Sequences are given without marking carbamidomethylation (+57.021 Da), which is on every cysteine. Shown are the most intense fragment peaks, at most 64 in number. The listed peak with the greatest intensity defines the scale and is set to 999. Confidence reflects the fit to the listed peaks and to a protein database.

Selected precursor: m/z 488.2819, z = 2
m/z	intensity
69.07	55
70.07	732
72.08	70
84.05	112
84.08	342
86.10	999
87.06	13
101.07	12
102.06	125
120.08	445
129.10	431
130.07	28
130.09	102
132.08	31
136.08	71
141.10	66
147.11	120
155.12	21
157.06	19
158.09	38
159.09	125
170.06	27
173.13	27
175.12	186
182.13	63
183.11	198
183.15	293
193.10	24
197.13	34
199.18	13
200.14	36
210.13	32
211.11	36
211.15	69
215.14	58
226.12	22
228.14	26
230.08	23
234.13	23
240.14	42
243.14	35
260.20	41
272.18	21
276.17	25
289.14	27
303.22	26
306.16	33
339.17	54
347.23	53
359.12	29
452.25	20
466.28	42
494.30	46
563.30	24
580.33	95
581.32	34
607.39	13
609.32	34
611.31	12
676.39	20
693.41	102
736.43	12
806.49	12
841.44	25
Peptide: [Glu->pyro-Glu]-EKELFSLK
Confidence in the match: 99%
Close rivals: none found
Precursor neutral mass: 974.549 Da
Annotation:
69.07	55	n/a
70.07	732	n/a
72.08	70	n/a
84.05	112	a1
84.08	342	imm(K-NH3)
86.10	999	imm(L/I)
87.06	13	n/a
101.07	12	n/a
102.06	125	imm(E)
120.08	445	imm(F)
129.10	431	y1-H2O
130.07	28	n/a
130.09	102	y1-NH3
132.08	31	n/a
136.08	71	n/a
141.10	66	n/a
147.11	120	y1
155.12	21	n/a
157.06	19	n/a
158.09	38	n/a
159.09	125	n/a
170.06	27	n/a
173.13	27	n/a
175.12	186	n/a
182.13	63	n/a
183.11	198	n/a
183.15	293	n/a
193.10	24	n/a
197.13	34	n/a
199.18	13	n/a
200.14	36	n/a
210.13	32	n/a
211.11	36	n/a
211.15	69	n/a
215.14	58	n/a
226.12	22	n/a
228.14	26	n/a
230.08	23	n/a
234.13	23	n/a
240.14	42	b2
243.14	35	n/a
260.20	41	y2
272.18	21	n/a
276.17	25	n/a
289.14	27	n/a
303.22	26	n/a
306.16	33	b5-H2O²⁺
339.17	54	n/a
347.23	53	y3
359.12	29	n/a
452.25	20	n/a
466.28	42	n/a
494.30	46	y4
563.30	24	n/a
580.33	95	n/a
581.32	34	n/a
607.39	13	y5
609.32	34	n/a
611.31	12	n/a
676.39	20	n/a
693.41	102	n/a
736.43	12	y6
806.49	12	n/a
841.44	25	n/a

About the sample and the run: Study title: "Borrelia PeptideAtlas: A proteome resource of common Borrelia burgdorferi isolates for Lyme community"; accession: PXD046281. Sample from Borreliella burgdorferi. Experimental condition: strain: B31; time: stationary phase; method: Q Exactive.